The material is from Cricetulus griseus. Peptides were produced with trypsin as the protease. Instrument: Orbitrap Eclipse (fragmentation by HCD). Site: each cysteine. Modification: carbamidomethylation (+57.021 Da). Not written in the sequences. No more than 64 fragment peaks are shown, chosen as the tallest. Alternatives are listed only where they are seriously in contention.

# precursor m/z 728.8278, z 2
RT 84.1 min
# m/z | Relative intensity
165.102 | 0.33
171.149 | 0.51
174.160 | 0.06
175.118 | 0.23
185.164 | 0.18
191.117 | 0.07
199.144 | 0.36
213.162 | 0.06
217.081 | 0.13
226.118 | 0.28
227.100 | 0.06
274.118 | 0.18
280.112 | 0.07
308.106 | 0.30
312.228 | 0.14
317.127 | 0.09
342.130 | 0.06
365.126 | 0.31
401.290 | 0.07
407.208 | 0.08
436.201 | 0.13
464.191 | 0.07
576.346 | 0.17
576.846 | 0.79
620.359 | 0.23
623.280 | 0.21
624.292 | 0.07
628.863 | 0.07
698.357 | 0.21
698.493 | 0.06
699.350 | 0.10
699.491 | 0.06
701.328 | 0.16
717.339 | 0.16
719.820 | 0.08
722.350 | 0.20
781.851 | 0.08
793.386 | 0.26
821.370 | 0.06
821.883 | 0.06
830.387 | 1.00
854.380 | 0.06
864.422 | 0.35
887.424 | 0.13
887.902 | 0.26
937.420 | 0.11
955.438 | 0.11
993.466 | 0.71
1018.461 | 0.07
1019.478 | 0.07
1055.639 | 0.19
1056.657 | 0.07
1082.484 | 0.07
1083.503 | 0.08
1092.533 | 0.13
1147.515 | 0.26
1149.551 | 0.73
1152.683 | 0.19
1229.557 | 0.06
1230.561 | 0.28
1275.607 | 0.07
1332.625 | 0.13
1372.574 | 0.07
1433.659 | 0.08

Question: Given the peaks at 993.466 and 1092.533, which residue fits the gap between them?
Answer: A residue mass of 99.068, that of valine (V), matches the observed gap of 99.067.

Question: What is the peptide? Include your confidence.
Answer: FCGVEAAVSEMTR (very strong, 99%)

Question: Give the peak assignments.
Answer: 175.118: y1, 280.112: a2, 308.106: b2, 317.127: int. CGV, 365.126: b3, 407.208: y3, 436.201: a4, 464.191: b4, 623.280: y5, 719.820: precursor-H2O^2+, 722.350: y6, 793.386: y7, 864.422: y8, 993.466: y9, 1092.533: y10, 1149.551: y11
Apparently also in the isolation window: VVIVDPETGKEMSVYEAYR (3+), giving 199.144: b2, 312.228: b3, 701.328: y5, 887.424: y7, 1018.461: y8, 1275.607: y10, 1332.625: y11